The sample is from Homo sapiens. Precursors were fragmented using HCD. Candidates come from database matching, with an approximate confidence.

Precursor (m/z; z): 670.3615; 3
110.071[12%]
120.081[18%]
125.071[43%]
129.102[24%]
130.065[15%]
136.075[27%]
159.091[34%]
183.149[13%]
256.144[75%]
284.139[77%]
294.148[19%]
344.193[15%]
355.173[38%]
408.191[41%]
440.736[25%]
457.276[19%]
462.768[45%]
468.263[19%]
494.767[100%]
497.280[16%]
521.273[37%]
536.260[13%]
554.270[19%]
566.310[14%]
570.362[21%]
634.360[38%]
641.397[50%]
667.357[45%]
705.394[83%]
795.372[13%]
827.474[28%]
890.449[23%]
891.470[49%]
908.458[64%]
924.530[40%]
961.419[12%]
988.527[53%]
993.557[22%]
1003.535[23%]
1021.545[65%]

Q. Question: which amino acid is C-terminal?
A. Lysine (K)

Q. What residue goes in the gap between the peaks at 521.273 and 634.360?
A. The residue mass of leucine or isoleucine (L/I) is 113.084, which matches the gap of 113.087.

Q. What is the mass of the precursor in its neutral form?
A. With 1.00728 as the proton mass, (m/z − 1.00728) × 3 = 2008.063 Da.

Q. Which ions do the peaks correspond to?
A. 294.148 (y2 +M(+15.99)K); 408.191 (y3 +N); 521.273 (y4 +L); 634.360 (y5 +L); 705.394 (y6 +A); 891.470 (y7 +W); 988.527 (y8 +P); 494.767 (y8(2+)); 566.310 (b5); 667.357 (b6 +T); 908.458 (b9 +PSG); 1021.545 (b10 +I); 129.102 (y1-H2O); 344.193 (y3-CH4SO); 457.276 (y4-CH4SO); 570.362 (y5-CH4SO); 641.397 (y6-CH4SO); 827.474 (y7-CH4SO); 924.530 (y8-CH4SO); 462.768 (y8-CH4SO(2+)); 890.449 (b9-H2O); 1003.535 (b10-H2O); 183.149 (a2); 993.557 (a10); 256.144 (int. PW-CO); 284.139 (int. PW); 355.173 (int. PWA); 468.263 (int. IPWA); 554.270 (int. PAFHT); 110.071 (H immonium); 120.081 (F immonium); 159.091 (W immonium)

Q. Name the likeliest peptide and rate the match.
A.
#1 LPAFHTPSGIPWALLNM(+15.99)K (prob. 99%)

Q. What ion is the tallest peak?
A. The peak at m/z 494.767 comes from y8(2+), that is, the last 8 residues (PWALLNMK), charge 2+.